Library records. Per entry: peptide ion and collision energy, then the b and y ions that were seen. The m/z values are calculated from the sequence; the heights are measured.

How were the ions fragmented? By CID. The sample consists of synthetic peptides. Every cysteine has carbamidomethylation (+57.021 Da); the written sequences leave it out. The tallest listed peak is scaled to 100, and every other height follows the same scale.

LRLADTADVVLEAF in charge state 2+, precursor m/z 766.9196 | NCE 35
237.123 5 y2
270.192 2 b2
366.166 6 y3
383.277 2 b3
454.314 3 b4
478.264 3 b9^2+
479.250 16 y4
527.798 14 b10^2+
569.341 9 b5
578.318 27 y5
584.340 13 b11^2+
648.862 72 b12^2+
670.388 6 b6
677.387 3 y6
684.380 100 b13^2+
710.378 3 y13^2+
741.425 7 b7
856.452 9 b8
955.521 44 b9
964.499 2 y9
1054.589 66 b10
1167.673 37 b11
1263.647 1 y12
1296.716 22 b12
1367.753 2 b13

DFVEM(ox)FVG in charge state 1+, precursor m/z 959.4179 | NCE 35
469.212 1 y4
598.254 2 y5
638.249 5 b5
697.323 1 y6
785.317 28 b6
884.386 100 b7

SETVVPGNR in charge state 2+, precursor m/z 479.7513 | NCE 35
217.082 10 b2
318.130 7 b3
371.714 9 y7^2+
417.198 15 b4
443.236 100 y4
516.266 49 b5
542.305 38 y5
641.373 10 y6
742.421 24 y7

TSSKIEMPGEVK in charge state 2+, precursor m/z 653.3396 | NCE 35
246.181 17 y2
276.119 1 b3
330.673 1 y6^2+
375.224 2 y3
404.214 11 b4
432.245 4 y4
466.231 2 b9^2+
515.784 24 y9^2+
517.298 38 b5
529.298 59 y5
530.753 20 b10^2+
559.300 52 y10^2+
580.287 2 b11^2+
602.816 16 y11^2+
646.341 12 b6
660.339 24 y6
777.381 28 b7
789.381 100 y7
874.434 4 b8
902.465 96 y8
931.455 2 b9
1030.560 7 y9
1060.498 36 b10
1117.592 7 y10
1159.566 15 b11

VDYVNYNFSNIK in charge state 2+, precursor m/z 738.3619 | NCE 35
215.103 2 b2
260.197 4 y2
374.240 6 y3
378.166 26 b3
443.227 1 y7^2+
461.272 20 y4
477.234 14 b4
500.248 3 y8^2+
549.783 2 y9^2+
591.277 12 b5
608.340 19 y5
631.314 42 y10^2+
688.828 8 y11^2+
722.383 50 y6
754.341 8 b6
868.384 8 b7
885.446 41 y7
999.489 100 y8
1015.452 9 b8
1098.558 22 y9
1102.484 5 b9
1216.527 5 b10
1261.621 7 y10
1329.611 8 b11
1376.648 2 y11

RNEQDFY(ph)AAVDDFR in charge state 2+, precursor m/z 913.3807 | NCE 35
271.151 3 b2
322.187 90 y2
397.196 2 y7^2+
400.194 14 b3
437.214 25 y3
517.192 7 b7^2+
518.710 1 y8^2+
528.253 14 b4
552.241 15 y4
552.711 8 b8^2+
588.229 7 b9^2+
592.245 2 y9^2+
637.764 8 b10^2+
643.279 75 b5
649.758 2 y10^2+
651.310 11 y5
695.277 3 b11^2+
713.787 8 y11^2+
722.347 10 y6
778.309 6 y12^2+
790.348 15 b6
793.384 25 y7
826.325 8 b13^2+
835.330 8 y13^2+
1033.377 9 b7
1036.414 9 y8
1104.415 12 b8
1175.452 14 b9
1183.482 61 y9
1274.520 26 b10
1298.509 11 y10
1389.547 42 b11
1426.568 4 y11
1504.574 100 b12
1555.610 2 y12
1651.642 4 b13
1669.653 5 y13

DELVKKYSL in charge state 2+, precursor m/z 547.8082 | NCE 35
219.134 13 y2
245.077 57 b2
319.697 1 y5^2+
357.213 2 b6^2+
358.161 49 b3
369.231 6 y6^2+
382.197 7 y3
425.773 100 y7^2+
438.745 7 b7^2+
457.229 14 b4
482.261 32 b8^2+
490.295 85 y8^2+
510.292 22 y4
585.324 1 b5
638.387 68 y5
713.419 10 b6
737.456 54 y6
850.540 22 y7
876.483 19 b7
963.515 3 b8

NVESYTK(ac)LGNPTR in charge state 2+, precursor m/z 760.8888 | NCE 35
276.167 3 y2
343.161 5 b3
373.219 75 y3
430.193 5 b4
487.262 65 y4
544.284 100 y5
546.296 2 y9^2+
574.783 12 b10^2+
589.812 1 y10^2+
593.257 3 b5
654.333 22 y11^2+
657.368 56 y6
694.304 9 b6
703.867 4 y12^2+
827.473 21 y7
864.410 21 b7
928.521 34 y8
977.494 58 b8
1034.515 42 b9
1091.584 13 y9
1148.558 72 b10
1178.616 24 y10
1245.611 2 b11
1307.659 23 y11
1346.659 6 b12

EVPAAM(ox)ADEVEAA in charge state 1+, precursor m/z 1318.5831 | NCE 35
615.281 3 b6
633.273 1 y6
686.318 3 b7
801.345 24 b8
851.345 3 y8
922.382 5 y9
930.387 48 b9
993.419 3 y10
1029.456 74 b10
1090.472 92 y11
1158.498 48 b11
1189.541 1 y12
1229.535 100 b12